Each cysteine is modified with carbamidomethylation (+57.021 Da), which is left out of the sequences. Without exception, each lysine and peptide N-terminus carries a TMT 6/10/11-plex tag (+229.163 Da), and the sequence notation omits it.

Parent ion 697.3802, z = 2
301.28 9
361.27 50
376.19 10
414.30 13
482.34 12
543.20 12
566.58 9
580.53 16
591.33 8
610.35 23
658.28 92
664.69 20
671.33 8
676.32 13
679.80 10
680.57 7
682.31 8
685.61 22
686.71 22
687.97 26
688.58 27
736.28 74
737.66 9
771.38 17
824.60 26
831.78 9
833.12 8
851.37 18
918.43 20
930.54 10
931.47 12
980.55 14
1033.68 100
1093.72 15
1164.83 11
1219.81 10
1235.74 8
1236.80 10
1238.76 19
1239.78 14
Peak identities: 361.27 y3 | 736.28 y6 | 851.37 y7 | 980.55 y8 | 1093.72 y9 | 301.28 b1 | 414.30 b2 | 543.20 b3 | 658.28 b4 | 771.38 b5 | 918.43 b6 | 1033.68 b7 | 1219.81 b9 | 833.12 y7-H2O | 688.58 parent-H2O++
Likeliest peptide: AIEDIFDVSR
Probability correct: 99%
Elemental formula: C59[13C]4H101N14[15N]O20 | Precursor error: +0.5 ppm | Share of listed intensity explained: 58% | Protein match: Poly [ADP-ribose] polymerase (PAPYR_5894, A0ABQ8UHS5) | Taxon: Paratrimastix pyriformis | Termini: one end was not made by the enzyme | Order not fixed by the main ion series: V8-S9

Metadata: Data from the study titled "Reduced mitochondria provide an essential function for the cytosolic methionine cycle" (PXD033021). Material from Paratrimastix pyriformis was analysed. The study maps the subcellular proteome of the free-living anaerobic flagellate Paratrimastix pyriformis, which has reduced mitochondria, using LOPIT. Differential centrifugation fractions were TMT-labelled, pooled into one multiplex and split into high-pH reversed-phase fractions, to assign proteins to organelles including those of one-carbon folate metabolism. Sample details: material: cells; tmt channels: differential centrifugation subcellular fractions (LOPIT). The sample was digested using trypsin. These are CID spectra acquired on Orbitrap Fusion. Expect fragment mass errors of up to 0.5 m/z.